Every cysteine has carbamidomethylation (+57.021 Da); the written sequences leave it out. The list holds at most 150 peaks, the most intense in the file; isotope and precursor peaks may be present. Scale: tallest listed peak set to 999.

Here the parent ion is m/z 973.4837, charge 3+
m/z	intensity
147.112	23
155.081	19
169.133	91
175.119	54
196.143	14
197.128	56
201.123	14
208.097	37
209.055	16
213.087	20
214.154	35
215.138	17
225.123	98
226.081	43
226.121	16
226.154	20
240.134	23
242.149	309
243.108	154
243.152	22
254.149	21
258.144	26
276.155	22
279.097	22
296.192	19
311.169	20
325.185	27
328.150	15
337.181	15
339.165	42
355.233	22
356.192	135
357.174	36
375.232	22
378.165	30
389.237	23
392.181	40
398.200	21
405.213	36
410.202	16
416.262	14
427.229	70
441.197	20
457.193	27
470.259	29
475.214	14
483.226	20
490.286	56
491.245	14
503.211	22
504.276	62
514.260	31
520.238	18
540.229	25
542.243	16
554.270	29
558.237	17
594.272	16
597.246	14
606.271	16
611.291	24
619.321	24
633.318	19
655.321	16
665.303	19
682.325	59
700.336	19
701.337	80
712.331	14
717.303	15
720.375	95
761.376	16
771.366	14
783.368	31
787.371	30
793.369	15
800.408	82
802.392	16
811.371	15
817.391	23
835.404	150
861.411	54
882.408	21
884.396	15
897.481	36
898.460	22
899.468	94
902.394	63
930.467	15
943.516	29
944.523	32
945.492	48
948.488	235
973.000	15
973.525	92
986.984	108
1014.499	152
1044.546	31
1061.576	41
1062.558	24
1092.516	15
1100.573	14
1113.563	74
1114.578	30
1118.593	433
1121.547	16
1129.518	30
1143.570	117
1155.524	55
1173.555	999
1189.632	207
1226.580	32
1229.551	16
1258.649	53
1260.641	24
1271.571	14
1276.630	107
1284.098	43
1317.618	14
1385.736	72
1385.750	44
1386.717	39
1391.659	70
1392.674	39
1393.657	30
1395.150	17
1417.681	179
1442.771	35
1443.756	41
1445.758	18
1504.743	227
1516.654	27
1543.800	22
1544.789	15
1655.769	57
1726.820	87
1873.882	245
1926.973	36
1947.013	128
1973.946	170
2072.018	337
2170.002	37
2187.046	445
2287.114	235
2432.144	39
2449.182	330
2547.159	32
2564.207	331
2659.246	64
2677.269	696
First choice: LQLDYVDVVFANRPDPNTPMEETVR (prob. 99%)
Precursor mass error: +0.4 ppm | Share of listed intensity explained: 45% | Backbone bonds with an ion: 17 of 24 | Precursor neutral mass: 2917.429 Da
Annotation:
175.119,y1
375.232,y3
504.276,y4
861.411,y7
1173.555,y10
771.366,y13^2
1655.769,y14
1726.820,y15
1873.882,y16
986.984,y17^2
2072.018,y18
2187.046,y19
2449.182,y21
2564.207,y22
2677.269,y23
242.149,b2
355.233,b3
470.259,b4
633.318,b5
1143.570,b20^2
2170.002,y19-17
2432.144,y21-17
2547.159,y22-17
225.123,b2-17
214.154,a2
201.123,int(TV)
213.087,int(PD)
279.097,int(DY)
357.174,int(QLD)
378.165,int(DYV)
392.181,int(LDY)
410.202,int(PNTP)
520.238,int(QLDY)
243.152,b2 iso1

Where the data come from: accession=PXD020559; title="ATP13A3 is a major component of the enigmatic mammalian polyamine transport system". Sample origin: Cricetulus griseus. Experimental condition: strain: CHO cells; material: cells; extract: membrane fraction. The sample was digested using trypsin. Acquisition instrument: Q Exactive HF. Processing: isotope clusters collapsed and converted to charge 1; other peaks left as measured.